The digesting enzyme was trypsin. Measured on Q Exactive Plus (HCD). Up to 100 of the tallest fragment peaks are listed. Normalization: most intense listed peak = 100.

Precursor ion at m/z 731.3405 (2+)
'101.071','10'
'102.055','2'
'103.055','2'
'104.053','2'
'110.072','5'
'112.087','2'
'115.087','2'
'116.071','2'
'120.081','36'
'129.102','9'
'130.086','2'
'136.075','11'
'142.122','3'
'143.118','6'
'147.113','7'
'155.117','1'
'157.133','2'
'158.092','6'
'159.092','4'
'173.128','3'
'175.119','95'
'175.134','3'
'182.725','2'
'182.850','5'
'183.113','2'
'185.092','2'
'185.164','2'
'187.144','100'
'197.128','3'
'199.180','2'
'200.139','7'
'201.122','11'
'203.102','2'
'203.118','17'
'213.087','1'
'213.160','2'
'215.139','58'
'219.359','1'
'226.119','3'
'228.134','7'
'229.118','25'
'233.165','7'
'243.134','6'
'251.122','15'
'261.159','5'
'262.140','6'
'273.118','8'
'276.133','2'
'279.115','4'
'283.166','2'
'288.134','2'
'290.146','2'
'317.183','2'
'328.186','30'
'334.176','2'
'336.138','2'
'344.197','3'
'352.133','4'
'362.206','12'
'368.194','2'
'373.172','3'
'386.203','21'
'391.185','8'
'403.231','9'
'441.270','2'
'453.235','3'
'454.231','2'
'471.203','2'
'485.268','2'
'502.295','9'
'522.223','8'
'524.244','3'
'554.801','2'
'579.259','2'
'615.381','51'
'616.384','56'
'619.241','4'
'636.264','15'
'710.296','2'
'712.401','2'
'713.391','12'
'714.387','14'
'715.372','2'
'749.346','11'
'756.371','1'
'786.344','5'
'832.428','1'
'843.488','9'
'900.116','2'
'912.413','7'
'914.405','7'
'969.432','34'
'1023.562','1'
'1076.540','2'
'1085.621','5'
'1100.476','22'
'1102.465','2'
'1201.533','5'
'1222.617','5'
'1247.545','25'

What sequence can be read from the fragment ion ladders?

The precursor ion (m/z 731.3405, charge 2+) has a neutral mass of 1460.666 Da.

In the y series, reading runs from the C-terminus and begins at water plus a proton (19.018):
y1 147.113: +128.095 = K
y2 262.140: +115.027 = D
y3 391.185: +129.045 = E
y4 522.223: +131.038 = M
y5 636.264: +114.041 = N
y6 749.346: +113.082 = L/I
y7 912.413: +163.067 = Y
y8 969.432: +57.019 = G
y9 1100.476: +131.044 = M
y10 1247.545: +147.069 = F
Remaining mass between the last y ion and MH+: 214.13 = a gap, perhaps L/I + T

From a start of one proton (1.007), the b ions read from the N-terminal end:
b2 215.139: +214.132 = a gap, perhaps L/I + T
b3 362.206: +147.067 = F

So far the sequence reads [gap 214.132]FMGYLNMEDK, with masses in place of the unread parts. Any L could be I.

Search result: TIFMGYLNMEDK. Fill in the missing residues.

TI weighs 214.132, for the gap of 214.132.
Whole peptide: calculated 1460.668 Da, measured 1460.666.

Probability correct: 99%
Labelled peaks: immonium E 102.06 | immonium M 104.05 | immonium F 120.08 | y1-18 129.10 | y1-17 130.09 | immonium Y 136.08 | y1 147.11 | a2 187.14 | b2-18 197.13 | b2 215.14 | y2 262.14 | internal GYL 334.18 | internal FMG 336.14 | b3-18 344.20 | internal MGY 352.13 | b3 362.21 | y3-18 373.17 | y3 391.19 | y4 522.22 | y5-17 619.24 | y5 636.26 | y6 749.35 | y7 912.41 | y8 969.43 | y9 1100.48 | y10 1247.55